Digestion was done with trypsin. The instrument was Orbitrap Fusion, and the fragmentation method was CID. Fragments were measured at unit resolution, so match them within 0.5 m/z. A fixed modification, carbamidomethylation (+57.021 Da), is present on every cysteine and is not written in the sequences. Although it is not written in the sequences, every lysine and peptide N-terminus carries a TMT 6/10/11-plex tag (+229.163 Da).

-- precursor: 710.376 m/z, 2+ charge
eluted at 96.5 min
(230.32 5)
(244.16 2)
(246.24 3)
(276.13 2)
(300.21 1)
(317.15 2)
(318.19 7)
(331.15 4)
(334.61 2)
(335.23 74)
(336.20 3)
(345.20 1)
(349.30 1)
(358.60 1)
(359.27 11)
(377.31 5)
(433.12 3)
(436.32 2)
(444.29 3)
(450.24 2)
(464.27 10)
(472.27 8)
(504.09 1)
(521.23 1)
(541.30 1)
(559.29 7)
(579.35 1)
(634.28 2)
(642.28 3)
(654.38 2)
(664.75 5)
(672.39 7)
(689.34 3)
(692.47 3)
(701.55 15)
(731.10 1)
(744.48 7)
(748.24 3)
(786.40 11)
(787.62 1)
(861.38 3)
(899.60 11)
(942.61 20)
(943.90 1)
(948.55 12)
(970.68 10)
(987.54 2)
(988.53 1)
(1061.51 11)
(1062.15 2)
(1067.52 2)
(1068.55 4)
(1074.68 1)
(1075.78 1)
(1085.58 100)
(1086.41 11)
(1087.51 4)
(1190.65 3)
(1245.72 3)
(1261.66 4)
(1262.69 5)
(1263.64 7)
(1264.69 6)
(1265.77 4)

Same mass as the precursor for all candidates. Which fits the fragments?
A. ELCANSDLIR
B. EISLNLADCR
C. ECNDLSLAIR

EISLNLADCR, listed as B. Matched fragment ions of the b and y series: 5 for A, 17 for B and 10 for C.

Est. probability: 99%
Ions assigned: 1085.58 [b8] | 335.23 [y2] | 942.61 [a7] | 701.55 [precursor-H2O++] | 948.55 [y8] | 786.40 [b5] | 359.27 [b1] | 899.60 [b6] | 1061.51 [y9] | 1086.41 [b8 M+1] | 970.68 [b7] | 472.27 [b2] | 672.39 [b4] | 559.29 [b3] | 1068.55 [b8-NH3] | 331.15 [a1] | 748.24 [y6] | 861.38 [y7] | 1245.72 [b9] | 444.29 [a2] | 433.12 [y3-NH3] | 450.24 [y3] | 541.30 [b3-H2O] | 521.23 [y4]